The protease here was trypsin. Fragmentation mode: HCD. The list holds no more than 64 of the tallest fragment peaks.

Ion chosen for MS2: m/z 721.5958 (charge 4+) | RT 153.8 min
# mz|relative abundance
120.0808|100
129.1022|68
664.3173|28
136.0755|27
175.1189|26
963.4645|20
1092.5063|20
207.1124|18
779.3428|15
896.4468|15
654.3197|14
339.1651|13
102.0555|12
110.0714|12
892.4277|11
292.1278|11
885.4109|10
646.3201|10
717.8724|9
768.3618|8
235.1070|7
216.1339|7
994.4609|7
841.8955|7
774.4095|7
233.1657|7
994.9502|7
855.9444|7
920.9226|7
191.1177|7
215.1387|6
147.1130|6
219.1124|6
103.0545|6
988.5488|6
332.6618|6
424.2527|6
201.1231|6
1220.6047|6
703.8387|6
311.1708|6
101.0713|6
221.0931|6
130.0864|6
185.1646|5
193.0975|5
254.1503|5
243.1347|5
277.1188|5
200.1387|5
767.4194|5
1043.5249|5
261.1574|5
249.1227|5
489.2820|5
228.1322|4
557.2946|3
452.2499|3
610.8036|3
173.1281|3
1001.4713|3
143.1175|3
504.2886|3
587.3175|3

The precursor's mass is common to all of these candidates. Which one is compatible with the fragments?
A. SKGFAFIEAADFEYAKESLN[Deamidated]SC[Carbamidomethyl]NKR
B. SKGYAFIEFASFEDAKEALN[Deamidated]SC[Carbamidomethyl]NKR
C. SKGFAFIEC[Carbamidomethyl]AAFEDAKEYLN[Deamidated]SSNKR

B, SKGYAFIEFASFEDAKEALN[Deamidated]SC[Carbamidomethyl]NKR. Ion types: b and y; matched: 8 for A, 22 for B and 3 for C.

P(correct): 0.98
Annotated peaks: y1 at 175.12, y4^3 at 193.10, y5 at 664.32, y5^2 at 332.66, y6 at 779.34, y7 at 892.43, y8 at 963.46, y9 at 1092.51, y10 at 1220.60, y10^2 at 610.80, y11^2 at 646.32, y12^2 at 703.84, y13^2 at 768.36, y14^2 at 841.90, y15^2 at 885.41, y16^2 at 920.92, y17^2 at 994.46, b2 at 216.13, b6 at 654.32, b7 at 767.42, b8 at 896.45, b9 at 1043.52, int. AF-CO at 191.12, int. AK at 200.14, int. YA-CO at 207.11, int. IE-CO at 215.14, int. AF at 219.11, int. GY at 221.09, int. FI-CO at 233.17, int. YA at 235.11, int. IE at 243.13, int. EF-CO at 249.12, int. FI at 261.16, int. EF at 277.12, int. GYA at 292.13, imm E at 102.06, imm F at 120.08, imm Y at 136.08